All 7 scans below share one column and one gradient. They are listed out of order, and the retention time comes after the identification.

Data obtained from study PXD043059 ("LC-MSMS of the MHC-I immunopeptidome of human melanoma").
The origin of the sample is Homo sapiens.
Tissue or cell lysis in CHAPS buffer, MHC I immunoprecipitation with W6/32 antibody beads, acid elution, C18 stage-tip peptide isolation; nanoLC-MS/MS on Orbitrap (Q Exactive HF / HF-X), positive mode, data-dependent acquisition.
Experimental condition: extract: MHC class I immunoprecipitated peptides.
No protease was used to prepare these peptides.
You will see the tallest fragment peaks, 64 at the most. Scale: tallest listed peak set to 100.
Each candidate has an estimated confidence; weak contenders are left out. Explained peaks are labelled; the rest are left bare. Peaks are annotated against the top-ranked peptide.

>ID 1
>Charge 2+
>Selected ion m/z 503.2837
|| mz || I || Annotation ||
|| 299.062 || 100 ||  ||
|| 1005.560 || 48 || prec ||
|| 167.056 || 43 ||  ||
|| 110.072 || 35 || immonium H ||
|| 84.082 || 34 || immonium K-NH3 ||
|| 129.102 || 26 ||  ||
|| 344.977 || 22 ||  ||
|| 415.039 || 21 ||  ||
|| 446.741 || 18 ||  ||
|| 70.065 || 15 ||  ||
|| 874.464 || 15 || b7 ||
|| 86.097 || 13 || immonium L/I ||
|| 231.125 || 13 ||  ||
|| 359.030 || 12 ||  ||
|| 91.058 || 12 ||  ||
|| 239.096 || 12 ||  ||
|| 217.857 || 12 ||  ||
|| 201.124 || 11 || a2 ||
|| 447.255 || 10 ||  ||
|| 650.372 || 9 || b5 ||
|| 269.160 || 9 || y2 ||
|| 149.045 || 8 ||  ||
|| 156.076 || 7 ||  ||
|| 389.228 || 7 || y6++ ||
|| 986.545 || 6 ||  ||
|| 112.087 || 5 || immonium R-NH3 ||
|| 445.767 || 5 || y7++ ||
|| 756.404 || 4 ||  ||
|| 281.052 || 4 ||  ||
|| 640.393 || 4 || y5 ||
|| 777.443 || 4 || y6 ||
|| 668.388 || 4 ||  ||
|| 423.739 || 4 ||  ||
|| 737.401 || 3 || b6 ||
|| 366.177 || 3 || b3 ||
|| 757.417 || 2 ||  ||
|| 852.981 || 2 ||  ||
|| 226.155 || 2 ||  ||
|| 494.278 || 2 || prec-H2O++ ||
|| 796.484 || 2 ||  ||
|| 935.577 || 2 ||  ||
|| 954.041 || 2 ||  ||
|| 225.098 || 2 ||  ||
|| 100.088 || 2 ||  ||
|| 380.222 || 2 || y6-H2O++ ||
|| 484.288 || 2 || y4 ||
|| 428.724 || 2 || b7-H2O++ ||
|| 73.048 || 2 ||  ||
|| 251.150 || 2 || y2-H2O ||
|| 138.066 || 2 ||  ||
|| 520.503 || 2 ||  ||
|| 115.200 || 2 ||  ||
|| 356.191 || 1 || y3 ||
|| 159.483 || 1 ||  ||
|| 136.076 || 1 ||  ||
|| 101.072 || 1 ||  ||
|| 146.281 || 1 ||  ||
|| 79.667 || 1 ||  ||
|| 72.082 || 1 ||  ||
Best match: DLHRKSHL, 0.99
Retention time: 13.4 min

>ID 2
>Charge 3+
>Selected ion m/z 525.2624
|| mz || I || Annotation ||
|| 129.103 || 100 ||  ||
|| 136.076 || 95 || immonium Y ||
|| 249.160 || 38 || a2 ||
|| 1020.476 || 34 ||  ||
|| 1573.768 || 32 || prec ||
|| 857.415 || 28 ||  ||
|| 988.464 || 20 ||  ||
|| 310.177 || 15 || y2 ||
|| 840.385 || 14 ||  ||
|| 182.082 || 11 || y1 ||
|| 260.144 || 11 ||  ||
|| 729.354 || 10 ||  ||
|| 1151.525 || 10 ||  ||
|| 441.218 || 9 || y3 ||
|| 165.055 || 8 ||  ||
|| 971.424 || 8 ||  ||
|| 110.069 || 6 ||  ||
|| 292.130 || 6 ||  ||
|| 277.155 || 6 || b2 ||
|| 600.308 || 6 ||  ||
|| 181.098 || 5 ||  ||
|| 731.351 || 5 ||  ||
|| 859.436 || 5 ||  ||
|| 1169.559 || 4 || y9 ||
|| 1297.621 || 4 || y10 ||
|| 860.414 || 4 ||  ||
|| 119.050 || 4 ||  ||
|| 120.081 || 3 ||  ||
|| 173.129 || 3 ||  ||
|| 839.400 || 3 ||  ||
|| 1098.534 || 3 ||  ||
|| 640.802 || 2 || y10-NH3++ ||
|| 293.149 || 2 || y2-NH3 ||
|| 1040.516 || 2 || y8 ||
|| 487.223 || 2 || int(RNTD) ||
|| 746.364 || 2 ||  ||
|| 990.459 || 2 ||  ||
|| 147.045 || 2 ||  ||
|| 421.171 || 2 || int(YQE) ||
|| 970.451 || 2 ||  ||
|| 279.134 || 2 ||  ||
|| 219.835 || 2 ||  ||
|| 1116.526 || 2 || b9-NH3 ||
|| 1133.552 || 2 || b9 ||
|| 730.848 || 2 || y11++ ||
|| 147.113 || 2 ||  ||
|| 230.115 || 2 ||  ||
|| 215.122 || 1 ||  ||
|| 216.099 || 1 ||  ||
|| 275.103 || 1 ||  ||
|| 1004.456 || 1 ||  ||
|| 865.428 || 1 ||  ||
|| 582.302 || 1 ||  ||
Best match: IYQEIRNTDMKY, 0.99
Retention time: 51.9 min

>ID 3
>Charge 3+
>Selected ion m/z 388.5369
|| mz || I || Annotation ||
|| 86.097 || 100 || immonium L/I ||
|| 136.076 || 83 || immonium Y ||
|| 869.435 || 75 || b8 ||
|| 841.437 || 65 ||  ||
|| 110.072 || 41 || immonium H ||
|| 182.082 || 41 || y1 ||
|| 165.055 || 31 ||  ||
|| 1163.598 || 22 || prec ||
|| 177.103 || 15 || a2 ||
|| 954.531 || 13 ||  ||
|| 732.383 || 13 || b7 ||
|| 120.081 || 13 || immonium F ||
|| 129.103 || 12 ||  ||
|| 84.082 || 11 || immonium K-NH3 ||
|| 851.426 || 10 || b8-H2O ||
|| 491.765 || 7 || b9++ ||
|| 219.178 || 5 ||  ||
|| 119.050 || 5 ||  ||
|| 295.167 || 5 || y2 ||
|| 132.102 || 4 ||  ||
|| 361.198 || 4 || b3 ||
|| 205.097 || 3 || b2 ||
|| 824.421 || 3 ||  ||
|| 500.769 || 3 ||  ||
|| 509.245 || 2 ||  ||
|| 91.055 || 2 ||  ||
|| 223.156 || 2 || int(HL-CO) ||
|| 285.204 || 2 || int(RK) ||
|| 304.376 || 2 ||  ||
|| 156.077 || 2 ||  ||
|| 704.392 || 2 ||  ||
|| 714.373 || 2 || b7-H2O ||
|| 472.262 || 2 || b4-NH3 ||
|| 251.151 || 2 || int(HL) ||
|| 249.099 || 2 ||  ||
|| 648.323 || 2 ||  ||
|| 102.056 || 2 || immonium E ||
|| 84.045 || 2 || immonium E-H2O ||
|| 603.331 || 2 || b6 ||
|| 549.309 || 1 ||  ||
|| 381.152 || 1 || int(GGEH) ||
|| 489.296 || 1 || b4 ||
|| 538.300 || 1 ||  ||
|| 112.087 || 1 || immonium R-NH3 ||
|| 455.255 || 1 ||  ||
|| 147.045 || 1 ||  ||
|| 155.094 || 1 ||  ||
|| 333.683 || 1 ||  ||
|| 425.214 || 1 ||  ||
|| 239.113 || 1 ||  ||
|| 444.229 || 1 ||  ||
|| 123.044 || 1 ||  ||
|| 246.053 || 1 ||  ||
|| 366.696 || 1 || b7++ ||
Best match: GFRKGGEHLY, 0.99
Retention time: 31.0 min

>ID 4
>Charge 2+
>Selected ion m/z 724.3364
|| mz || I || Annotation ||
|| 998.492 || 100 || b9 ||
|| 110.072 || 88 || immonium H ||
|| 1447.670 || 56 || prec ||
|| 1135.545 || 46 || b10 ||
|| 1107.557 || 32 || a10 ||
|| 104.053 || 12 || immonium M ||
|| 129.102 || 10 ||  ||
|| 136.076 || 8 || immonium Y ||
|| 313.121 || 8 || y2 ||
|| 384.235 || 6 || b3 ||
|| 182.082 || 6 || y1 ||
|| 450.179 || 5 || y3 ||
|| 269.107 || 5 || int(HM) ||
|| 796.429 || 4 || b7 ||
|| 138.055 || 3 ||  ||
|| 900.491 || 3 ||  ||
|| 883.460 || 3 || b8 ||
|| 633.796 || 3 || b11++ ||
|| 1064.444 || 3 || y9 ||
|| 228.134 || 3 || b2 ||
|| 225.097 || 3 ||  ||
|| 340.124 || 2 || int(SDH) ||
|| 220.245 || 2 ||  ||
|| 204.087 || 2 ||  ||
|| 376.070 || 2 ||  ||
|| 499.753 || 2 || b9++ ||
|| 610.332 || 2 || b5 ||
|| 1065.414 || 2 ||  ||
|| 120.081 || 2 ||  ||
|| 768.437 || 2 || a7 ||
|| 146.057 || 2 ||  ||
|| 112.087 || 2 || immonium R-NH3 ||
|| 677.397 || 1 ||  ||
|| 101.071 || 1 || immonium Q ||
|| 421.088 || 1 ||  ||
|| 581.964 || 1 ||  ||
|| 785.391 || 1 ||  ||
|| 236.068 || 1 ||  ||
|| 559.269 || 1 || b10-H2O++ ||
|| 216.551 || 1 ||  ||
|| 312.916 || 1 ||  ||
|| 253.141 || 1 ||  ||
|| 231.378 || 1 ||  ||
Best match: VQRPESVSDHMY, 0.99
Retention time: 42.9 min

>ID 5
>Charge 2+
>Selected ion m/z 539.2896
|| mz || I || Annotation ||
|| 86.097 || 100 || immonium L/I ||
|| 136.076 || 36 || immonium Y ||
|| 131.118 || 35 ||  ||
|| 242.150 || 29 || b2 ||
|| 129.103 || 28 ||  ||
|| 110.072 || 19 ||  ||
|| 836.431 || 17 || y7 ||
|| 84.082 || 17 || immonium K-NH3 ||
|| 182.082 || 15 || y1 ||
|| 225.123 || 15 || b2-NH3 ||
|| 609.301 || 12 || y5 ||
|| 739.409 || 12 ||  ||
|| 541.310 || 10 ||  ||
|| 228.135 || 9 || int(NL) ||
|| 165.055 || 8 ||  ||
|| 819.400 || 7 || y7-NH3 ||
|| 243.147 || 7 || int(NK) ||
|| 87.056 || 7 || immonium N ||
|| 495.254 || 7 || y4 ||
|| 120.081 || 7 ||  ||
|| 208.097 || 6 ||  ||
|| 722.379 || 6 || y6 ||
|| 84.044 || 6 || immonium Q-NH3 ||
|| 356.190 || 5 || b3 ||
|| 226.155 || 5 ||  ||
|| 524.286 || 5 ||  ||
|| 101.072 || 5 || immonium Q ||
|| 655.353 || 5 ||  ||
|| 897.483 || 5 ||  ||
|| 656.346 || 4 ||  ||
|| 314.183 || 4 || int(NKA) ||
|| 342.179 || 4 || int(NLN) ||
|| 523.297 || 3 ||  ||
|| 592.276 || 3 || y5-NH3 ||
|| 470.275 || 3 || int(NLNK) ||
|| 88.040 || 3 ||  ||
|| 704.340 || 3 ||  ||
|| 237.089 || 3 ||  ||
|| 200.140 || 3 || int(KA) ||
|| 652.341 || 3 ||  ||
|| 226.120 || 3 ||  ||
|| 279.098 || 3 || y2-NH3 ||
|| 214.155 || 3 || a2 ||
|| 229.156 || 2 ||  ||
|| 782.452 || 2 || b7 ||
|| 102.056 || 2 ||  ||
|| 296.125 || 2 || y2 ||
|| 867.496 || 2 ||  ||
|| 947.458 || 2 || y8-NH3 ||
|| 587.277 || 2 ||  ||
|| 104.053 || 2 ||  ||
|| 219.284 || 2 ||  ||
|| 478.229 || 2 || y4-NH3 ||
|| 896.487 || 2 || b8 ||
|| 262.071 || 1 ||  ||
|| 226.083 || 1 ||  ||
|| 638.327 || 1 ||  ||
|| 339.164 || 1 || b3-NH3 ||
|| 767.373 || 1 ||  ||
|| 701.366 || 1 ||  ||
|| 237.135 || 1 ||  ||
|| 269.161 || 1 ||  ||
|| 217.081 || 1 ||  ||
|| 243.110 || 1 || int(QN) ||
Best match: LQNLNKANY, 0.99
Retention time: 40.7 min

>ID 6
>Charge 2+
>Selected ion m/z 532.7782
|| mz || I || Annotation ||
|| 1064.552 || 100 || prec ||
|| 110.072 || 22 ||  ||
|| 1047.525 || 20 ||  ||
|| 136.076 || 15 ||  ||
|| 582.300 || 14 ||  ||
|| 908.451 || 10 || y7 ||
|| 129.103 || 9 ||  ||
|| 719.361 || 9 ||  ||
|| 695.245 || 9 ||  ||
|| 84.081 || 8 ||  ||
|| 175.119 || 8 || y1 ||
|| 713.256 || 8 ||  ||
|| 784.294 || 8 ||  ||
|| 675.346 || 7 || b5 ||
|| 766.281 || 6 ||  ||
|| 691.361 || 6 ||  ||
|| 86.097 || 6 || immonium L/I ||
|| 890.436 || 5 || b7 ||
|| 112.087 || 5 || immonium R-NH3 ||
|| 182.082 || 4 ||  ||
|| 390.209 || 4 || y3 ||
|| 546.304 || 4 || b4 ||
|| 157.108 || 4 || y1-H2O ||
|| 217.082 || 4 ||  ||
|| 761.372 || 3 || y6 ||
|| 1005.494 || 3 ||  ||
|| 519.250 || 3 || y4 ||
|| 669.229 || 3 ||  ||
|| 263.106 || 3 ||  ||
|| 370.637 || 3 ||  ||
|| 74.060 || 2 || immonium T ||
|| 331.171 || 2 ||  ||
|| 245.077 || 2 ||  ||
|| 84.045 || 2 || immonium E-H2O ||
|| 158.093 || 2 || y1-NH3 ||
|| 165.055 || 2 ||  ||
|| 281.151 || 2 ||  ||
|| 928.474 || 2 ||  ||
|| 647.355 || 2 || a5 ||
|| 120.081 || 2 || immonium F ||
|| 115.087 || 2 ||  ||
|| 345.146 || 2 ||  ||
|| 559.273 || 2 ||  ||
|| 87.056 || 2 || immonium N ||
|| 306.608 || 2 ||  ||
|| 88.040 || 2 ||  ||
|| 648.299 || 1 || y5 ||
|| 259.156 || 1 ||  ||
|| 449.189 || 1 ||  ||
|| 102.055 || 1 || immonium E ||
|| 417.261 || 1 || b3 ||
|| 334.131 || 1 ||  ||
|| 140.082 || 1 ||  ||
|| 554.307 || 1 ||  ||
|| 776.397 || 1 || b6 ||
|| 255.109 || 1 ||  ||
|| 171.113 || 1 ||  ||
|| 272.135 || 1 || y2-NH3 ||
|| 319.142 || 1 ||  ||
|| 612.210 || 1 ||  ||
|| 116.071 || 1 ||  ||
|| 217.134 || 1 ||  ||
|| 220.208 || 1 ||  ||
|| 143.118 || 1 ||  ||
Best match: RFLEETNR, 0.99
Retention time: 32.8 min

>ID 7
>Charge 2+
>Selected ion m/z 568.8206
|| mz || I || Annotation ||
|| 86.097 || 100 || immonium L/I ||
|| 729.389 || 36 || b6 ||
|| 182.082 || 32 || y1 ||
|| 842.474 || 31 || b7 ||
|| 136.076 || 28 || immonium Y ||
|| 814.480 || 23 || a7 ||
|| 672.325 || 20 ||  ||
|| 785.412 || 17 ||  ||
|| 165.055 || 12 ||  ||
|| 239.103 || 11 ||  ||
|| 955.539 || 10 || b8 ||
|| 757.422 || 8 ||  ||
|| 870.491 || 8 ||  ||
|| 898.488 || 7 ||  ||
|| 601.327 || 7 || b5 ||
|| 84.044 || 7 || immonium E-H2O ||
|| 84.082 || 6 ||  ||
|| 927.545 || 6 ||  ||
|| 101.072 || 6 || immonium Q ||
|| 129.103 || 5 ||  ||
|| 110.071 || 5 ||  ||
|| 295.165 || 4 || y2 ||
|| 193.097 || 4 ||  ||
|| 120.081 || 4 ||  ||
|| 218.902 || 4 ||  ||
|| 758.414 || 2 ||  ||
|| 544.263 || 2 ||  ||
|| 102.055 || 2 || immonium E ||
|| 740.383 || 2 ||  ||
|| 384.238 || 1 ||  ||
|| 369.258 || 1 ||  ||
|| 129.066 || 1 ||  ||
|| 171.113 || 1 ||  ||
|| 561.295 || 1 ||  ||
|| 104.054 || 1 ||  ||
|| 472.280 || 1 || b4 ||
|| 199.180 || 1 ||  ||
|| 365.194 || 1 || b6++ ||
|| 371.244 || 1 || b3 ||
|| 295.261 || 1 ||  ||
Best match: RLTTEQILY, 0.99
Retention time: 65.4 min